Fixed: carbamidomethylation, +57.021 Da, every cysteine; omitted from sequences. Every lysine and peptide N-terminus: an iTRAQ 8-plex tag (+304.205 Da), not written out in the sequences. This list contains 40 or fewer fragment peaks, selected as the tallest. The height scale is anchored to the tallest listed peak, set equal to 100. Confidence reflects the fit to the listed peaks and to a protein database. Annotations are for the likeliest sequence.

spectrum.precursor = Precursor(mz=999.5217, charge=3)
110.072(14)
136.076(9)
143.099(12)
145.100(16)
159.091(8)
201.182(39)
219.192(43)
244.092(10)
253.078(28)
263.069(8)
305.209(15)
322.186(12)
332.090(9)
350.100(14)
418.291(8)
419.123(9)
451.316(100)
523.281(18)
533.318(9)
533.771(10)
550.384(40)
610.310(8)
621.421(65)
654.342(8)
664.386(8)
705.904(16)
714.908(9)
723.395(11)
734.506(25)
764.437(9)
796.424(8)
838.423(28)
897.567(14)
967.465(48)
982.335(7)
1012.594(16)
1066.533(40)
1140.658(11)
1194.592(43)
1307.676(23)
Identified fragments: 451.316: y1 +K, 550.384: y2 +V, 621.421: y3 +A, 734.506: y4 +I, 897.567: y5 +Y, 1012.594: y6 +D, 1140.658: y7 +Q, 523.281: b1 +W(diox), 610.310: b2 +S, 723.395: b3 +L, 838.423: b4 +D, 967.465: b5 +E, 1066.533: b6 +V, 1194.592: b7 +Q, 1307.676: b8 +L, 244.092: int. QD, 263.069: int. DM(ox), 332.090: int. SDM(ox)-18, 350.100: int. SDM(ox), 136.076: Y immonium, 159.091: W immonium, 305.209: cleaved tag
What it could be: {"W(diox)SLDEVQLSDM(ox)SLQDYIAVK": "high, 90%"}
PTMs: dioxidation on W1 and oxidation on M11; Molecular formula: C118[13C]14H210N30[15N]2O44S; Theoretical neutral mass: 2995.5310 Da; Mass error: +4.1 ppm; Matched intensity: 68%; Backbone bonds with an ion: 15 of 19; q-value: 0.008; Taxon: Penaeus vannamei; Neutral mass: 2995.543 Da; Order not fixed by the main ion series: S9-L13

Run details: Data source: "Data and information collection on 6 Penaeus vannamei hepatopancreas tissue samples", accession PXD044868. Taxonomy: Penaeus vannamei. Recorded for this sample: material: hepatopancreas; treatment: white spot syndrome virus infection; time: 12 h post infection. The digesting enzyme was trypsin. Run on Q Exactive HF.